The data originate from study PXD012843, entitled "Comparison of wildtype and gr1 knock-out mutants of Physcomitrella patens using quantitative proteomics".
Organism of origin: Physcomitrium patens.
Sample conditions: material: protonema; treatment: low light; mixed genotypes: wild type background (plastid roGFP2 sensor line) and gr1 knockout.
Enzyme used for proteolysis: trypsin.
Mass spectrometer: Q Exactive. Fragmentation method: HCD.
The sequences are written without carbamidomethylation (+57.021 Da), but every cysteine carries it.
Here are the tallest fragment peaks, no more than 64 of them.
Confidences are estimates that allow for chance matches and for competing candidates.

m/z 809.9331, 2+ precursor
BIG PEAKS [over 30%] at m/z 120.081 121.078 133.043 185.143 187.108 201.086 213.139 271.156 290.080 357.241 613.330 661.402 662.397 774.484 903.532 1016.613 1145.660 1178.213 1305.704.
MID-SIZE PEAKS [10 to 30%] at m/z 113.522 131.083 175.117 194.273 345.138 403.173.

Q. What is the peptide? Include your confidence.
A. EALCELELPYILR
Reliability: 0.99

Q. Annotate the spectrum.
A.
imm(C(cam)): 133.04
y1: 175.12
b2: 201.09
int. CE: 290.08
y5: 661.40
y6: 774.48
y7: 903.53
y8: 1016.61
y9: 1145.66
y10: 1305.70

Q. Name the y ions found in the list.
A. y1, y5, y6, y7, y8, y9 and y10.